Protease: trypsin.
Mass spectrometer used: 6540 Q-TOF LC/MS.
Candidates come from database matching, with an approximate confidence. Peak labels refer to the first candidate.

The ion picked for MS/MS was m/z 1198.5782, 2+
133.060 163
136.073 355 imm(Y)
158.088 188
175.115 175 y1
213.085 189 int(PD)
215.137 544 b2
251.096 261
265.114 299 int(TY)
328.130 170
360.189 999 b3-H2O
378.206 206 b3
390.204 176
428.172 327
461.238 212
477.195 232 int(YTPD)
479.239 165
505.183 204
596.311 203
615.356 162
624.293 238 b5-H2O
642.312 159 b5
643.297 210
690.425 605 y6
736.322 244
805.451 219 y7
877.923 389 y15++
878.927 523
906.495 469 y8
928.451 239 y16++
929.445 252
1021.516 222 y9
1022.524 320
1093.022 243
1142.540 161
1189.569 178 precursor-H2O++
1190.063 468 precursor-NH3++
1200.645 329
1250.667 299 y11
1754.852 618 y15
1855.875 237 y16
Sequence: LTYYTPDYETKDTDILAAFR (confidence 0.90)
PTMs: none
Theoretical neutral mass: 2395.1584 Da
Precursor error: -6.9 ppm
Cleavages seen: 10 of 19
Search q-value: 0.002
Protein: Ribulose bisphosphate carboxylase large chain (rbcL, A0A6H0EIT5)
Position in protein: 22-41
Precursor neutral mass: 2395.142 Da